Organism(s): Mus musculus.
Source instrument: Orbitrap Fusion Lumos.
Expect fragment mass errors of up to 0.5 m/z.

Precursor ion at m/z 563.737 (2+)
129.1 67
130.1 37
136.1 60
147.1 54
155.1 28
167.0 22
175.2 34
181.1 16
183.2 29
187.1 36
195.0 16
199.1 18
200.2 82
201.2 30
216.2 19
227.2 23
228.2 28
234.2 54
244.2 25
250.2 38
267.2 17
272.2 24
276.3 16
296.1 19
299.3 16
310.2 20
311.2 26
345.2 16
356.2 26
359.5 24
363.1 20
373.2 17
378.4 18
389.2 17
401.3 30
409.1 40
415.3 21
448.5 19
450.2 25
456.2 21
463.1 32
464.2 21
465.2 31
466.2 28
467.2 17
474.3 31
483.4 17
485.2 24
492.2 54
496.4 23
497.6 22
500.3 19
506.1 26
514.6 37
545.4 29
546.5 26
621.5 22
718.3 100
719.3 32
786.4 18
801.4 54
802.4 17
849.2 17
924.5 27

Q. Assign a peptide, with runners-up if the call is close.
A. NLT[Phospho]PEEESK
How sure: 99%
Other candidates: -

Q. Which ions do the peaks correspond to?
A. 129.1 y1-H2O; 147.1 y1; 200.2 a2; 216.2 y2-H2O; 228.2 b2; 234.2 y2; 311.2 b3-H3PO4; 363.1 y3; 401.3 y7-H3PO4 2+; 409.1 b3; 450.2 y7 2+; 492.2 y4; 514.6 prec-H3PO4 2+; 718.3 y6; 719.3 y6 13C